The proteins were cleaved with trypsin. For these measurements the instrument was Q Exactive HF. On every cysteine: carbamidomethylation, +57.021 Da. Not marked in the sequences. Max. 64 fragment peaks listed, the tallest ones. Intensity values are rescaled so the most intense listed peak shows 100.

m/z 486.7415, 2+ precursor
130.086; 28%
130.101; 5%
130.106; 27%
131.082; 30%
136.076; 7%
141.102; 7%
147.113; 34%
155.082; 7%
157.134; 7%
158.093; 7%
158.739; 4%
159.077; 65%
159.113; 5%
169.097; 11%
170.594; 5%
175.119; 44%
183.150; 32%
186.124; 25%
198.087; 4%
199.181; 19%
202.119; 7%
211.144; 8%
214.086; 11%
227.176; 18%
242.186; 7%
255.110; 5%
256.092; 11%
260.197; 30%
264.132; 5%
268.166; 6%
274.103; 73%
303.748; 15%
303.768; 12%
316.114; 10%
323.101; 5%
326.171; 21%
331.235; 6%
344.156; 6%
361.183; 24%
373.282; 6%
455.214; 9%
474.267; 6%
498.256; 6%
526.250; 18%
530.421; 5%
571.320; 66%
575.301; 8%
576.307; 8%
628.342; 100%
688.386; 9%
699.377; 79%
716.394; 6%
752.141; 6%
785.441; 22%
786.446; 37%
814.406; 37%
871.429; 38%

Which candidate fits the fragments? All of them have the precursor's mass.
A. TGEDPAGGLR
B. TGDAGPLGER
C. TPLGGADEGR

B, namely TGDAGPLGER. A count of matched b and y ions gives 4 for A, 10 for B and 3 for C.

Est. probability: 0.99
Explained peaks: 175.119 (y1), 361.183 (y3), 474.267 (y4), 571.320 (y5), 628.342 (y6), 699.377 (y7), 814.406 (y8), 871.429 (y9), 159.077 (b2), 274.103 (b3), 158.093 (y1-17), 344.156 (y3-17), 256.092 (b3-18), 131.082 (a2), 155.082 (int. GP), 183.150 (int. PL-28), 211.144 (int. PL), 268.166 (int. GPL)
Apparently also in the isolation window: GKPLDEALK (2+, m/z 485.78): 147.113 (y1), 186.124 (b2), 260.197 (y2), 331.235 (y3), 575.301 (y5), 688.386 (y6), 785.441 (y7)